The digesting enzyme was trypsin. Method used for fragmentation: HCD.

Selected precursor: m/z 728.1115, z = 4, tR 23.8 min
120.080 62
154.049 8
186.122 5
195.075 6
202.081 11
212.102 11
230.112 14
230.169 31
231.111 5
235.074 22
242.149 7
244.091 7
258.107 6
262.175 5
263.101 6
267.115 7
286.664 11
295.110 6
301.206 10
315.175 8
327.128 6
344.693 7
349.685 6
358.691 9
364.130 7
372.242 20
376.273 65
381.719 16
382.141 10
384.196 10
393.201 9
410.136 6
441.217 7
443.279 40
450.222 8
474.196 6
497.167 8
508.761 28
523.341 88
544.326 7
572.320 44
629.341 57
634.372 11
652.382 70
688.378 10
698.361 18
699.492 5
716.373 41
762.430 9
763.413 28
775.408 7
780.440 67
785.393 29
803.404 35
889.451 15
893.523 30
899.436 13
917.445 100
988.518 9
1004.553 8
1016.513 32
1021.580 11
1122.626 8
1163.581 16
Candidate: [+229.1629]-AAAEGSSNVFSM[+15.9949]FDQTQIQEFK[+229.1629], 99%
Modified residues: a TMT 6/10/11-plex tag on the N-terminus, oxidation on M12 and a TMT 6/10/11-plex tag on K22
Chemical formula: C122[13C]8H199N29[15N]2O42S
Calculated monoisotopic mass: 2908.4319 Da
Error: -5.1 ppm
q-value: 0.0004
Order not fixed by the main ion series: S11-Q15
Annotated peaks: 120.08 -> imm. F, 202.08 -> internal SN, 212.10 -> internal QT-H2O, 230.11 -> internal QT, 230.17 -> cleaved tag, 235.07 -> internal SM[+15.9949], 242.15 -> internal QI, 244.09 -> internal DQ, 258.11 -> internal QE, 262.18 -> y2^2, 263.10 -> internal FD, 267.12 -> internal M[+15.9949]F-CO, 295.11 -> internal M[+15.9949]F, 301.21 -> b1, 364.13 -> internal FSM[+15.9949]-H2O, 372.24 -> b2, 376.27 -> y1, 381.72 -> y4-H2O^2, 382.14 -> internal FSM[+15.9949], 410.14 -> internal M[+15.9949]FD, 443.28 -> b3, 497.17 -> internal SM[+15.9949]FD, 523.34 -> y2, 544.33 -> a4, 572.32 -> b4, 629.34 -> b5, 634.37 -> y3-H2O, 652.38 -> y3, 688.38 -> a6, 698.36 -> b6-H2O, 716.37 -> b6, 762.43 -> y4-H2O, 763.41 -> y4-NH3, 775.41 -> a7, 780.44 -> y4, 785.39 -> b7-H2O, 803.40 -> b7, 889.45 -> a8, 893.52 -> y5, 899.44 -> b8-H2O, 917.45 -> b8, 988.52 -> a9, 1004.55 -> y6-NH3, 1016.51 -> b9, 1021.58 -> y6, 1122.63 -> y7, 1163.58 -> b10